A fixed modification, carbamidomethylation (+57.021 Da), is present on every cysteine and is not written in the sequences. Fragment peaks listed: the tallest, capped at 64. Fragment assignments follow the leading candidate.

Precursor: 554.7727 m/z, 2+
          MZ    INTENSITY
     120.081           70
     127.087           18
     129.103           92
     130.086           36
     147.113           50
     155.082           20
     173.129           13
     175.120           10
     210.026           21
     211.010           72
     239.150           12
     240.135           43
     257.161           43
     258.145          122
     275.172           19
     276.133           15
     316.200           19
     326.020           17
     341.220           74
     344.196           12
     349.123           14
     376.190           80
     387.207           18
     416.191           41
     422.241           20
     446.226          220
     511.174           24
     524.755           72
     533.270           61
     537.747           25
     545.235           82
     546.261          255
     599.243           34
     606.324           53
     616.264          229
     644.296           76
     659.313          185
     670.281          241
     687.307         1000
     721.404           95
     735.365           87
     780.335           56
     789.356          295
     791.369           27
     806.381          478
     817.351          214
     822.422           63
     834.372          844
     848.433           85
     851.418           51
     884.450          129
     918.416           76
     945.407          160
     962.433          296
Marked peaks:
m/z 147.11: y1+
m/z 275.17: y2+
m/z 422.24: y3+
m/z 416.19: b3+
m/z 545.24: b4+
m/z 616.26: b5+
m/z 687.31: b6+
m/z 834.37: b7+
m/z 962.43: b8+
m/z 129.10: y1-H2O+
m/z 130.09: y1-NH3+
m/z 257.16: y2-H2O+
m/z 258.15: y2-NH3+
m/z 599.24: b5-NH3+
m/z 670.28: b6-NH3+
m/z 817.35: b7-NH3+
m/z 945.41: b8-NH3+
m/z 659.31: a6+
m/z 806.38: a7+
m/z 546.26: parent-NH3++
m/z 276.13: int FQ
m/z 120.08: imm(F)
Rank 1: [+43.0058]-RTDEAAFQK [75%]; else something unlisted [25%]
Measured neutral mass: 1107.531 Da

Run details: The sample analysed here came from Homo sapiens. Sample conditions: material: synovial tissue biopsy; clinical group: rheumatoid arthritis, myeloid pathotype; treatment: none (treatment-naive); extract: total proteome. Digestion was done with trypsin. Spectra were acquired on Q Exactive.